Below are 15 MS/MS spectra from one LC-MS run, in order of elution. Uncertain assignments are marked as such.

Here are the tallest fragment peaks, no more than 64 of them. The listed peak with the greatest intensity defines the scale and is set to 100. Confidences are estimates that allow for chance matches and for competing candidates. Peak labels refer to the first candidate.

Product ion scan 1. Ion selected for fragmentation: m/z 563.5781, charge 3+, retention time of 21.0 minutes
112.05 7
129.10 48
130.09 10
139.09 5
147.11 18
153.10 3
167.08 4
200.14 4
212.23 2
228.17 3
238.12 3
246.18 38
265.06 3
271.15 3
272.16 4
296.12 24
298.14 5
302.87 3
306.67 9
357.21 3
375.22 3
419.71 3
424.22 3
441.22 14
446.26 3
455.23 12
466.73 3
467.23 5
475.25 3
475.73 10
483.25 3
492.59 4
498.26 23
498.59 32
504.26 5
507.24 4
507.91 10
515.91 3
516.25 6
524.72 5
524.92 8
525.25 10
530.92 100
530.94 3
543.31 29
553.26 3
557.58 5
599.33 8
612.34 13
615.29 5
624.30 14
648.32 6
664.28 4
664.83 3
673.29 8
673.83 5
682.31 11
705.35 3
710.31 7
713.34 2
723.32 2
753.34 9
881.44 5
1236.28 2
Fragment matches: {"147.11": "y_1 +K", "246.18": "y_2 +V", "375.22": "y_3 +E", "446.26": "y_4 +A", "543.31": "y_5 +P", "272.16": "y_5^2+", "710.31": "y_6 +S[Phospho]", "419.71": "y_7^2+ +K", "455.23": "y_8^2+ +A", "648.32": "y_11^2+ +KEE", "507.91": "y_13^3+ +PE", "265.06": "b_2 +S[Phospho]P", "129.10": "y_1-H2O", "130.09": "y_1-NH3", "228.17": "y_2-H2O", "357.21": "y_3-H2O", "612.34": "y_6-H3PO4", "306.67": "y_6-H3PO4^2+", "599.33": "y_11-H3PO4^2+", "167.08": "b_2-H3PO4", "296.12": "b_3-H3PO4", "424.22": "b_4-H3PO4", "553.26": "b_5-H3PO4", "682.31": "b_6-H3PO4", "753.34": "b_7-H3PO4", "881.44": "b_8-H3PO4", "441.22": "b_8-H3PO4^2+", "524.72": "b_9-H3PO4^2+", "673.29": "b_12-H3PO4^2+", "530.92": "prec-H3PO4^3+", "557.58": "prec-H2O^3+", "200.14": "AK internal", "298.14": "PAE internal"}
Possible peptides:
- S[Phospho]PEKEEAKS[Phospho]PAEVK [99%]

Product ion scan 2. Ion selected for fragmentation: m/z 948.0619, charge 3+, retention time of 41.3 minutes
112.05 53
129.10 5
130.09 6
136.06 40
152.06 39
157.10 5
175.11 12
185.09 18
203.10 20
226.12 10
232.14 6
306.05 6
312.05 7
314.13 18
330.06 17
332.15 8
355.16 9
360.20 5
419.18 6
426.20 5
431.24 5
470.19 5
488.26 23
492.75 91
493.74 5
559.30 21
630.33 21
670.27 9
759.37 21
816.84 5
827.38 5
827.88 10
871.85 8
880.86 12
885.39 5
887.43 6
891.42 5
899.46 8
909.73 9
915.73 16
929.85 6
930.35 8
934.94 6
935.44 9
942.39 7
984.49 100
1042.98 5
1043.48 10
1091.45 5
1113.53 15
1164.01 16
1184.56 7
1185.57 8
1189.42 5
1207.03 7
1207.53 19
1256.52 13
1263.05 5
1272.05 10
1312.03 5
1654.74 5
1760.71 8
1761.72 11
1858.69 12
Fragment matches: {"232.14": "y_2 +GR", "360.20": "y_3 +Q", "431.24": "y_4 +A", "488.26": "y_5 +G", "559.30": "y_6 +A", "630.33": "y_7 +A", "759.37": "y_8 +E", "887.43": "y_9 +Q", "984.49": "y_10 +P", "492.75": "y_10^2+", "1113.53": "y_11 +E", "1184.56": "y_12 +A", "827.38": "y_16^2+", "891.42": "y_17^2+ +K", "934.94": "y_18^2+ +S", "1042.98": "y_20^2+ +SE", "203.10": "b_2 +TT", "332.15": "b_3 +E", "419.18": "b_4 +S", "1189.42": "b_11", "1858.69": "b_17", "929.85": "b_17^2+", "1207.03": "y_24-H3PO4^2+", "1312.03": "y_25-NH3^2+", "185.09": "b_2-H2O", "314.13": "b_3-H2O", "1091.45": "b_11-H3PO4", "1760.71": "b_17-H3PO4", "880.86": "b_17-H3PO4^2+", "175.11": "a_2", "942.39": "prec-NH3^3+", "226.12": "PQ internal", "355.16": "EPQ internal", "426.20": "AEPQ internal", "470.19": "PDQE internal", "670.27": "PDQEAE internal", "827.88": "y_16^2+ isotope", "930.35": "b_17^2+ isotope", "935.44": "y_18^2+ isotope", "1043.48": "y_20^2+ isotope", "1185.57": "y_12 isotope", "1761.72": "b_17-H3PO4 isotope"}
Possible peptides:
- TTESGS[Phospho]DSESKPDQEAEPQEAAGAQGR [90%]
- TTESGSDS[Phospho]ESKPDQEAEPQEAAGAQGR [5%]
These differ only in where the modification sits.

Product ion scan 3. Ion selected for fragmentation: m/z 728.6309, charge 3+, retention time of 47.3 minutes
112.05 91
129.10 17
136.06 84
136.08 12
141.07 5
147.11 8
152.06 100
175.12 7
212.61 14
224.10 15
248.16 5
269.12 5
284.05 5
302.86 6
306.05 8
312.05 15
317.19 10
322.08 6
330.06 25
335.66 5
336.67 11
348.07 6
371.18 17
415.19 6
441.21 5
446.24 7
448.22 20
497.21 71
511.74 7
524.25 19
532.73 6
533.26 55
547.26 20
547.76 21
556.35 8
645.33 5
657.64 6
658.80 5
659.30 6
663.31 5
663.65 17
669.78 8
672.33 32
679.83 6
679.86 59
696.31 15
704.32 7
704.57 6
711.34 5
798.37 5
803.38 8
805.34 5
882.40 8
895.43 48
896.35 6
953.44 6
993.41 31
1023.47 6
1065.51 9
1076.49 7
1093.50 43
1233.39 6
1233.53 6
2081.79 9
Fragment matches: {"175.12": "y_1 +R", "317.19": "y_3 +AA", "446.24": "y_4 +E", "672.33": "y_6 +PE", "336.67": "y_6^2+", "896.35": "y_8 +GS[Phospho]", "993.41": "y_9 +P", "497.21": "y_9^2+", "532.73": "y_10^2+ +A", "415.19": "b_3 +EER", "711.34": "b_7", "882.40": "b_10 +GGG", "953.44": "b_11 +A", "371.18": "y_7-H3PO4^2+", "798.37": "y_8-H3PO4", "895.43": "y_9-H3PO4", "448.22": "y_9-H3PO4^2+", "511.74": "b_12-H3PO4^2+", "1093.50": "b_13-H3PO4", "547.26": "b_13-H3PO4^2+", "322.08": "PGS[Phospho] internal", "547.76": "b_13-H3PO4^2+ isotope"}
Possible peptides:
- EERPGAAGGGAS[Phospho]APGS[Phospho]PEEAAR [99%]

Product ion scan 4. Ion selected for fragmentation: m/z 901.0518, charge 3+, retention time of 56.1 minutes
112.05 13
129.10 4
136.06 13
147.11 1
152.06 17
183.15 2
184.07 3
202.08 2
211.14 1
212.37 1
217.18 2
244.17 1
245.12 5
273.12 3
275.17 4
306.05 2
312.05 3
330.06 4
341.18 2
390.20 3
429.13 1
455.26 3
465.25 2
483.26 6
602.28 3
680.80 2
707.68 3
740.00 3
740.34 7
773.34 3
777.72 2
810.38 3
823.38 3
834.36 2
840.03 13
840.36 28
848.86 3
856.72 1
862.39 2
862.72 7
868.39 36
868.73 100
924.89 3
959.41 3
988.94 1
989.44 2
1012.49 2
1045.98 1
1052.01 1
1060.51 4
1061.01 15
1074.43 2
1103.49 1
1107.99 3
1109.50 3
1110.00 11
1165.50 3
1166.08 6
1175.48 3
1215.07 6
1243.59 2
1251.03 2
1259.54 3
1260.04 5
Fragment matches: {"147.11": "y_1 +K", "275.17": "y_3 +GA", "390.20": "y_4 +D", "602.28": "y_6 +PD", "773.34": "y_8 +GN", "959.41": "y_10 +GE", "1074.43": "y_11 +D", "1175.48": "y_12 +T", "680.80": "y_14^2+ +GK", "924.89": "y_18^2+", "988.94": "y_19^2+ +K", "129.10": "y_1-H2O", "868.39": "prec-H3PO4^3+", "868.73": "prec-H3PO4^3+ isotope", "989.44": "y_19^2+ isotope"}
Possible peptides:
- LS[Phospho]TDDLKTEEEGKTDGEGNPDDGAK [55%]
- LST[Phospho]DDLKTEEEGKTDGEGNPDDGAK [35%]
These differ only in where the modification sits.

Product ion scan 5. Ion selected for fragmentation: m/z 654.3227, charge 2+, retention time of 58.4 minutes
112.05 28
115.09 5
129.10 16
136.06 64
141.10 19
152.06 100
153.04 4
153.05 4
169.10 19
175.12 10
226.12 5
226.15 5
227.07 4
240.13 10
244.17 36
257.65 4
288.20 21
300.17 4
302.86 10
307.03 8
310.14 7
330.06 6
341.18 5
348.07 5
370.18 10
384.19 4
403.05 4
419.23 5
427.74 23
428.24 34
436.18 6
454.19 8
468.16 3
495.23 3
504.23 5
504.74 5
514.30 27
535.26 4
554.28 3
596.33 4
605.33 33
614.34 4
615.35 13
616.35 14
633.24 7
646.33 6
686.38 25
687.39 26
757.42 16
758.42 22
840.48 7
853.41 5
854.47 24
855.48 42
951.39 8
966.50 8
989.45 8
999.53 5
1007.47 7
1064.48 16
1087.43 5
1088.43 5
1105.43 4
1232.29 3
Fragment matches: {"244.17": "y_2 +PK", "840.48": "y_8", "468.16": "b_4", "951.39": "b_9", "1064.48": "b_10 +I", "129.10": "y_1-H2O", "226.15": "y_2-H2O", "370.18": "b_4-H3PO4", "853.41": "b_9-H3PO4", "966.50": "b_10-H3PO4", "605.33": "prec-H3PO4^2+"}
Possible peptides:
- RGSS[Phospho]PGSLEIPK [70%]
- RGS[Phospho]SPGSLEIPK [20%]
These differ only in where the modification sits.

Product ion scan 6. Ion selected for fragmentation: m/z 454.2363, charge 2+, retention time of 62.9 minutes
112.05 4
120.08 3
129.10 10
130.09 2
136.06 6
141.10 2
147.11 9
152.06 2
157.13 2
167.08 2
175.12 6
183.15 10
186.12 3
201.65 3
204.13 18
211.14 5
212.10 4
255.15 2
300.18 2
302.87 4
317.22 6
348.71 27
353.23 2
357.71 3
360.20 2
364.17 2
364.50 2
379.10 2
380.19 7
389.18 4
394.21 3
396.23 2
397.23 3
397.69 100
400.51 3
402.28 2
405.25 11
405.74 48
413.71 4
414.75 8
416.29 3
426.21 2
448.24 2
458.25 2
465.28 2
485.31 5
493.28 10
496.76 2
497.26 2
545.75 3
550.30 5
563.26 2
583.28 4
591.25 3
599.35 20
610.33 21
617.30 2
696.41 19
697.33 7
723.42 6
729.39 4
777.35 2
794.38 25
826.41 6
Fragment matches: {"147.11": "y_1 +K", "204.13": "y_2 +G", "317.22": "y_3 +L", "416.29": "y_4 +V", "583.28": "y_5 +S[Phospho]", "697.33": "y_6 +N", "794.38": "y_7 +P", "397.69": "y_7^2+", "211.14": "b_2 +LP", "591.25": "b_5 +NS[Phospho]V", "129.10": "y_1-H2O", "130.09": "y_1-NH3", "186.12": "y_2-H2O", "485.31": "y_5-H3PO4", "599.35": "y_6-H3PO4", "300.18": "y_6-H3PO4^2+", "696.41": "y_7-H3PO4", "777.35": "y_7-NH3", "348.71": "y_7-H3PO4^2+", "389.18": "y_7-NH3^2+", "394.21": "b_4-H3PO4", "493.28": "b_5-H3PO4", "183.15": "a_2", "563.26": "a_5", "405.25": "prec-H3PO4^2+", "212.10": "PN internal", "379.10": "PNS[Phospho] internal"}
Possible peptides:
- LPNS[Phospho]VLGK [99%]

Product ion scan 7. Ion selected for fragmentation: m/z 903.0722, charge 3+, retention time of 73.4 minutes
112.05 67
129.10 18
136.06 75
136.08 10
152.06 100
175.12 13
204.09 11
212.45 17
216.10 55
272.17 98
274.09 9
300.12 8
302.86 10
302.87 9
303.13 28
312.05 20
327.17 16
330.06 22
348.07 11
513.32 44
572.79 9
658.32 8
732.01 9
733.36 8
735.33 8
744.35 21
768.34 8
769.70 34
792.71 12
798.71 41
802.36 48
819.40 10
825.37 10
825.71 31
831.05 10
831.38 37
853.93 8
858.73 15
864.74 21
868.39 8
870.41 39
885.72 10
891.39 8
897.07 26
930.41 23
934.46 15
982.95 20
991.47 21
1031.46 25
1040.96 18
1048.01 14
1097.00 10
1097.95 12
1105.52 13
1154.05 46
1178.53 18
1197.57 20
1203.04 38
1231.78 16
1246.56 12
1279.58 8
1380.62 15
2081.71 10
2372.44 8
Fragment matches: {"175.12": "y_1 +R", "513.32": "y_4 +PLQ", "572.79": "y_10^2+", "768.34": "y_13^2+ +S[Phospho]HS", "868.39": "y_15^2+ +SL", "982.95": "y_17^2+ +TQ", "1097.00": "y_19^2+ +LD", "1203.04": "y_21^2+ +PD", "802.36": "y_21^3+", "1246.56": "y_22^2+ +S", "831.38": "y_22^3+", "216.10": "b_2 +TN", "303.13": "b_3 +S", "1097.95": "b_20^2+", "819.40": "y_15-H3PO4^2+", "991.47": "y_18-H3PO4^2+", "1031.46": "y_18-H2O^2+", "1048.01": "y_19-H3PO4^2+", "1105.52": "y_20-H3PO4^2+", "1154.05": "y_21-H3PO4^2+", "1197.57": "y_22-H3PO4^2+", "870.41": "prec-H3PO4^3+", "897.07": "prec-H2O^3+", "300.12": "SPD internal"}
Possible peptides:
- TNSPDLDTQSLS[Phospho]HSSGTDRDPLQR [50%]
- TNSPDLDTQSLSHS[Phospho]SGTDRDPLQR [25%]
- TNSPDLDTQS[Phospho]LSHSSGTDRDPLQR [5%]
These differ only in where the modification sits.

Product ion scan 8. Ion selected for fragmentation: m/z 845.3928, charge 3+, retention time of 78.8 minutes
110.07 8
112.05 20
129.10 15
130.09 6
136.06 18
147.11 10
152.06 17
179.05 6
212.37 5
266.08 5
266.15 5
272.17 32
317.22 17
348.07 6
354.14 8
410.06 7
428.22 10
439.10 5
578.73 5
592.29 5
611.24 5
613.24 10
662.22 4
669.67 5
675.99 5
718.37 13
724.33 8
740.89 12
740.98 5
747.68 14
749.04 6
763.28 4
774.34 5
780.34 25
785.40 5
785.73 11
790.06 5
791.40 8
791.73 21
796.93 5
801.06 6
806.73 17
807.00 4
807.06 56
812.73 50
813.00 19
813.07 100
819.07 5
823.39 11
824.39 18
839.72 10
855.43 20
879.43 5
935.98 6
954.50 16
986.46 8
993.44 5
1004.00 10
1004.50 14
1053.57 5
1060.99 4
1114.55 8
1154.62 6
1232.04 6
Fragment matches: {"147.11": "y_1 +K", "317.22": "y_3 +GI", "718.37": "y_7", "855.43": "y_8 +H", "428.22": "y_8^2+", "954.50": "y_9 +V", "1053.57": "y_10 +V", "1154.62": "y_11 +T", "740.89": "y_14^2+ +PQT", "1004.00": "y_18^2+", "129.10": "y_1-H2O", "130.09": "y_1-NH3", "812.73": "prec-H3PO4^3+", "839.72": "prec-NH3^3+", "110.07": "imm(H)", "813.07": "prec-H3PO4^3+ isotope", "1004.50": "y_18^2+ isotope"}
Possible peptides:
- S[Phospho]SSSVHLM[Oxidation]EPQTTVVHNATDGIK [35%]
- SS[Phospho]SSVHLM[Oxidation]EPQTTVVHNATDGIK [20%]
- SSSS[Phospho]VHLM[Oxidation]EPQTTVVHNATDGIK [20%]
- SSS[Phospho]SVHLM[Oxidation]EPQTTVVHNATDGIK [15%]
These differ only in where the modification sits.

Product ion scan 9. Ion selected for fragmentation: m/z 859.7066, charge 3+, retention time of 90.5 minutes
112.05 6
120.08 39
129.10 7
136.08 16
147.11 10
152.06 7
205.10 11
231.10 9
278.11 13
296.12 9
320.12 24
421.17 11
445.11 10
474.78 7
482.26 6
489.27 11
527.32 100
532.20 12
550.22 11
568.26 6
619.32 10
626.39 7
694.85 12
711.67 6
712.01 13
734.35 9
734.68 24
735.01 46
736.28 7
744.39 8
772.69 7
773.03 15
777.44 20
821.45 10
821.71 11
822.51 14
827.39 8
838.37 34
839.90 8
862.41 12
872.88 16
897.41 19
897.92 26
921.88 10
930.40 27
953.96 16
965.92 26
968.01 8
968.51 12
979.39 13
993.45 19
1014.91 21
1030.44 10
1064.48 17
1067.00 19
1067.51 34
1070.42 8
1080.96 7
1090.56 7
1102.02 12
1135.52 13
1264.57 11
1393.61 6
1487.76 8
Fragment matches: {"147.11": "y_1 +K", "489.27": "y_5", "839.90": "y_15^2+", "897.41": "y_16^2+ +D", "953.96": "y_17^2+ +L", "1067.00": "y_19^2+ +PE", "711.67": "y_19^3+", "278.11": "b_2 +YN", "445.11": "b_3 +S[Phospho]", "129.10": "y_1-H2O", "827.39": "y_8-NH3", "136.08": "imm(Y)", "712.01": "y_19^3+ isotope", "897.92": "y_16^2+ isotope", "1067.51": "y_19^2+ isotope"}
Possible peptides:
- YNS[Phospho]PELDEEGYSIRPEEPGSTK [90%]

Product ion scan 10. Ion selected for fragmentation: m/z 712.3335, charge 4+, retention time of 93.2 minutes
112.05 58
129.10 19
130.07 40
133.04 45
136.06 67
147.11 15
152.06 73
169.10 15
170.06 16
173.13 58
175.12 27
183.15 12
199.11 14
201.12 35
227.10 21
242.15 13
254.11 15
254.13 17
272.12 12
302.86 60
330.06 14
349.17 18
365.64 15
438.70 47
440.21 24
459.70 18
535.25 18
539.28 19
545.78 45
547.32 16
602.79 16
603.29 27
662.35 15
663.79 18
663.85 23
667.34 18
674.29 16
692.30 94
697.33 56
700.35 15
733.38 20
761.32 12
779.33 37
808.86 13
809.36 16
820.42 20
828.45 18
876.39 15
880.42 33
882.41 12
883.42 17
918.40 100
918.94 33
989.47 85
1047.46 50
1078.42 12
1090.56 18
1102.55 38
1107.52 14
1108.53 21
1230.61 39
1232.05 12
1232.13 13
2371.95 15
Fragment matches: {"147.11": "y_1 +K", "692.30": "y_6", "918.40": "y_8 +PE", "459.70": "y_8^2+", "1078.42": "y_9 +C[Carbamidomethyl]", "808.86": "y_15^2+", "779.33": "b_8", "876.39": "b_9 +P", "438.70": "b_9^2+", "989.47": "b_10 +L", "1102.55": "b_11 +I", "1230.61": "b_12 +Q", "129.10": "y_1-H2O", "674.29": "y_6-H2O", "820.42": "y_8-H3PO4", "761.32": "b_8-H2O", "254.11": "PSS-H2O internal", "272.12": "PSS internal", "440.21": "PTPGS internal", "539.28": "PSSPAV internal", "133.04": "imm(C(cam))", "809.36": "y_15^2+ isotope"}
Possible peptides:
- HPTPGSSDPLIQPSSPAVC[Carbamidomethyl]PEPPSS[Phospho]PK [65%]
- HPTPGSSDPLIQPSSPAVC[Carbamidomethyl]PEPPS[Phospho]SPK [20%]
These differ only in where the modification sits.

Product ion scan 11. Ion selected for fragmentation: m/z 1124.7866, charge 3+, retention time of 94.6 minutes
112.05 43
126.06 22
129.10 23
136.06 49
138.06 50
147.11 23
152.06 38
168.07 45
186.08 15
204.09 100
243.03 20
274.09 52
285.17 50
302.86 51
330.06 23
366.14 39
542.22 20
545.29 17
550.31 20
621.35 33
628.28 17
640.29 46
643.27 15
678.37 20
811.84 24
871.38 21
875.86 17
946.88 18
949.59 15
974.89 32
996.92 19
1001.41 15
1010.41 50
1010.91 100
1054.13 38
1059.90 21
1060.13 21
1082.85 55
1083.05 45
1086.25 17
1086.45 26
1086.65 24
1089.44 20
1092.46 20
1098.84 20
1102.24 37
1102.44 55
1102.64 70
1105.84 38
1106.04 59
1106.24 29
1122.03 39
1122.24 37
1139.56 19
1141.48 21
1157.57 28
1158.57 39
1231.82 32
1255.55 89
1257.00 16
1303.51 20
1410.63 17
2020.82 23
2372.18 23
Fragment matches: {"147.11": "y_1 +K", "542.22": "y_4 +S[Phospho]LD", "643.27": "y_5 +T", "871.38": "y_7 +LD", "1255.55": "y_11", "628.28": "y_11^2+", "285.17": "b_3 +GAR", "550.31": "b_6 +PPA", "621.35": "b_7 +A", "678.37": "b_8 +G", "875.86": "b_18^2+", "129.10": "y_1-H2O", "545.29": "y_5-H3PO4", "1157.57": "y_11-H3PO4", "974.89": "b_20-H3PO4^2+", "1010.41": "b_21-H3PO4^2+", "1010.91": "b_21-H3PO4^2+ isotope", "1158.57": "y_11-H3PO4 isotope"}
Possible peptides:
- GARPPAAGPGGDEDEDEEDT[Phospho]APESALDTS[Phospho]LDK [80%]
- GARPPAAGPGGDEDEDEEDT[Phospho]APESALDT[Phospho]SLDK [10%]
These differ only in where the modification sits.

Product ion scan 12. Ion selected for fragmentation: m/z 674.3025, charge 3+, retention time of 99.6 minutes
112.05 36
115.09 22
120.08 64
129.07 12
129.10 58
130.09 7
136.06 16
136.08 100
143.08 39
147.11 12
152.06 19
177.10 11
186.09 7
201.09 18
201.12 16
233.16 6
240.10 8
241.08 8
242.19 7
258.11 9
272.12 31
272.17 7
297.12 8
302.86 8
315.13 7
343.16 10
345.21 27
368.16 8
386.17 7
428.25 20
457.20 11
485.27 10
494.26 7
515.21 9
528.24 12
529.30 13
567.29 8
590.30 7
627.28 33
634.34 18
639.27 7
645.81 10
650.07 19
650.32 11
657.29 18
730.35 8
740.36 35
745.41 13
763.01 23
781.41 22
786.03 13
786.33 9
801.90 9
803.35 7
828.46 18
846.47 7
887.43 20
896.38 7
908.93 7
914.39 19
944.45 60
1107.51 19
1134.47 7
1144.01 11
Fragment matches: {"147.11": "y_1 +K", "345.21": "y_3 +PT", "627.28": "y_5 +TT[Phospho]", "740.36": "y_6 +L", "887.43": "y_7 +F", "944.45": "y_8 +G", "1107.51": "y_9 +Y", "143.08": "b_2 +AA", "272.12": "b_3 +E", "343.16": "b_4 +A", "457.20": "b_6 +GG", "528.24": "b_7 +A", "657.29": "b_8 +E", "786.33": "b_9 +E", "914.39": "b_10 +Q", "1134.47": "b_12 +YG", "129.10": "y_1-H2O", "130.09": "y_1-NH3", "428.25": "y_4-H3PO4", "529.30": "y_5-H3PO4", "846.47": "y_8-H3PO4", "639.27": "b_8-H2O", "896.38": "b_10-H2O", "115.09": "a_2", "129.07": "AG internal", "186.09": "AGG internal", "201.09": "AE internal", "240.10": "EQ-H2O internal", "258.11": "EQ internal", "315.13": "EAGG internal", "120.08": "imm(F)", "136.08": "imm(Y)"}
Possible peptides:
- AAEAGGAEEQYGFLTT[Phospho]PTK [95%]

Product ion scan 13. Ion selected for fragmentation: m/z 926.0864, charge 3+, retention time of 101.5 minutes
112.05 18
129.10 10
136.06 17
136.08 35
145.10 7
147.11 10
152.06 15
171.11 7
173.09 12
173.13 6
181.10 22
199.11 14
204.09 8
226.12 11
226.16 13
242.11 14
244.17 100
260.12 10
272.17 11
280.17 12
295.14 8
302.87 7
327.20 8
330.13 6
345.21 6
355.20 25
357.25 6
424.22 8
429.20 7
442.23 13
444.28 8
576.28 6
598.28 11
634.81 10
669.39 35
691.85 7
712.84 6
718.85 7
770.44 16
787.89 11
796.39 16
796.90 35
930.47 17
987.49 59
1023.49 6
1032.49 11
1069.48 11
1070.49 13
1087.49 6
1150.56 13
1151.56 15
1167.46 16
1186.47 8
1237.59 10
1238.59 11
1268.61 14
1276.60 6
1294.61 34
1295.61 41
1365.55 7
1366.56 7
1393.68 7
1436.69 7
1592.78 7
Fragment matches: {"147.11": "y_1 +K", "244.17": "y_2 +P", "357.25": "y_3 +L", "444.28": "y_4 +S", "669.39": "y_6 +PQ", "770.44": "y_7 +T", "930.47": "y_8 +C[Carbamidomethyl]", "987.49": "y_9 +G", "1150.56": "y_10 +Y", "1237.59": "y_11 +S", "1294.61": "y_12 +G", "1393.68": "y_13 +V", "796.39": "y_15^2+ +PT", "173.09": "b_2 +TA", "260.12": "b_3 +S", "129.10": "y_1-H2O", "226.16": "y_2-H2O", "1276.60": "y_12-H2O", "1023.49": "y_20-NH3^2+", "242.11": "b_3-H2O", "355.20": "b_4-H2O", "442.23": "b_5-H2O", "1087.49": "b_12-H3PO4", "1167.46": "b_12-H2O", "1365.55": "b_14-H2O", "145.10": "a_2", "171.11": "TP-CO internal", "181.10": "TP-H2O internal", "199.11": "TP internal", "226.12": "PQ internal", "136.08": "imm(Y)", "1151.56": "y_10 isotope", "1238.59": "y_11 isotope", "1295.61": "y_12 isotope", "1366.56": "b_14-H2O isotope"}
Possible peptides:
- TASISSS[Phospho]PSEGTPTVGSYGC[Carbamidomethyl]TPQSLPK [65%]
- TASISSSPS[Phospho]EGTPTVGSYGC[Carbamidomethyl]TPQSLPK [10%]
- TASISS[Phospho]SPSEGTPTVGSYGC[Carbamidomethyl]TPQSLPK [10%]
- TASIS[Phospho]SSPSEGTPTVGSYGC[Carbamidomethyl]TPQSLPK [5%]
These differ only in where the modification sits.

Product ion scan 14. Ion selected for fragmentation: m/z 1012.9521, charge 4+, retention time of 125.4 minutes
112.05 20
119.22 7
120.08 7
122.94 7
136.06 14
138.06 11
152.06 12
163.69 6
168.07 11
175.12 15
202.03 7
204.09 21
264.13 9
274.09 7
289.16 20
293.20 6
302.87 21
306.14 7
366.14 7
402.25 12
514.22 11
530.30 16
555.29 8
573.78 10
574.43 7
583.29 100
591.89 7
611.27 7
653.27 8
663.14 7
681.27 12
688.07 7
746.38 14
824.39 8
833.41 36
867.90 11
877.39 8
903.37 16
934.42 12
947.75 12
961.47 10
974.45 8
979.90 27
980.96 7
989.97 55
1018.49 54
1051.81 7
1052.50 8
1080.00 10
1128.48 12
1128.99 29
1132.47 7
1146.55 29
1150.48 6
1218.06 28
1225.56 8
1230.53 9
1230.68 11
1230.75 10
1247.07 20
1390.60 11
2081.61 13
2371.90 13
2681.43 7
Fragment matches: {"175.12": "y_1 +R", "289.16": "y_2 +N", "402.25": "y_3 +L", "530.30": "y_4 +Q", "746.38": "y_6 +SE", "833.41": "y_7 +S", "961.47": "y_8 +Q", "1018.49": "y_9 +G", "1146.55": "y_10 +Q", "573.78": "y_10^2+", "824.39": "y_17^2+", "867.90": "y_18^2+ +S", "989.97": "y_20^2+ +PF", "1218.06": "y_24^2+", "681.27": "b_6", "980.96": "y_20-H2O^2+", "264.13": "b_3-H3PO4", "583.29": "b_6-H3PO4", "1150.48": "b_11-H2O", "653.27": "a_6", "120.08": "imm(F)"}
Possible peptides:
- S[Phospho]PPYGVPTTSTPYEGPTEEPFSSGGGGSVQGQSSEQLNR [85%]

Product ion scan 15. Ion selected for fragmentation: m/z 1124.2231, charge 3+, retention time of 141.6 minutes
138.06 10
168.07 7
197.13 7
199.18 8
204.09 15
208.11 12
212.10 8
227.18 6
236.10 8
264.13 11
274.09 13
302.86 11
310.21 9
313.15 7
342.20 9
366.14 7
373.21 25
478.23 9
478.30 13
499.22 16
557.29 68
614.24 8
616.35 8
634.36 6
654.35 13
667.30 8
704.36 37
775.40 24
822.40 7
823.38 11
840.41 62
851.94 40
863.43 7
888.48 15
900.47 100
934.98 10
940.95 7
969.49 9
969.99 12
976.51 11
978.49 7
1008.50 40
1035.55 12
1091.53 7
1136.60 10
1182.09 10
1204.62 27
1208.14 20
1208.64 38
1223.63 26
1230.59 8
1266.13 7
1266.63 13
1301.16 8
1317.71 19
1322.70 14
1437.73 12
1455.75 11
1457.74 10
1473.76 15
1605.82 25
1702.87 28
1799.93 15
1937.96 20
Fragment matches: {"373.21": "y_3 +PEK", "557.29": "y_5 +PS", "704.36": "y_6 +F", "775.40": "y_7 +A", "888.48": "y_8 +L", "1035.55": "y_9 +F", "1136.60": "y_10 +T", "1223.63": "y_11 +S", "1322.70": "y_12 +V", "1437.73": "y_13 +D", "1605.82": "y_15 +PA", "1702.87": "y_16 +P", "851.94": "y_16^2+", "1799.93": "y_17 +P", "900.47": "y_17^2+", "1182.09": "y_22^2+", "1266.13": "y_24^2+ +PA", "227.18": "b_2 +IL", "342.20": "b_3 +D", "654.35": "b_6 +PNT", "840.41": "b_8 +GE", "1008.50": "b_10 +PA", "1204.62": "b_12 +PV", "1317.71": "b_13 +L", "934.98": "y_18-H3PO4^2+", "978.49": "y_19-H3PO4^2+", "822.40": "b_8-H2O", "823.38": "b_8-NH3", "1473.76": "b_15-H3PO4", "199.18": "a_2", "197.13": "PV internal", "212.10": "PN internal", "310.21": "PVL internal", "313.15": "PNT internal", "478.23": "PPPAD internal", "478.30": "PAPVL internal", "499.22": "PNTGE internal", "1266.63": "y_24^2+ isotope"}
Possible peptides:
- ILDPNTGEPAPVLSS[Phospho]PPPADVSTFLAFPSPEK [95%]

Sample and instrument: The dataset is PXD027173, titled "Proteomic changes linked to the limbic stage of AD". The sample under study is from Homo sapiens. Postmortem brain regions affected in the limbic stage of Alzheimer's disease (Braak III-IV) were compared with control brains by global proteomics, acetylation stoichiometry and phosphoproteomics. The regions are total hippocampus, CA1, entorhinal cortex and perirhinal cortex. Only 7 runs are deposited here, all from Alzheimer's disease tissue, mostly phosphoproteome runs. Conditions of this sample: material: brain tissue, entorhinal cortex; clinical group: Alzheimer's disease (Braak stage III-IV); extract: Fe(III)-IMAC phosphopeptide enrichment. Protein digestion was performed with trypsin. Fragmentation: HCD; instrument: Q Exactive HF.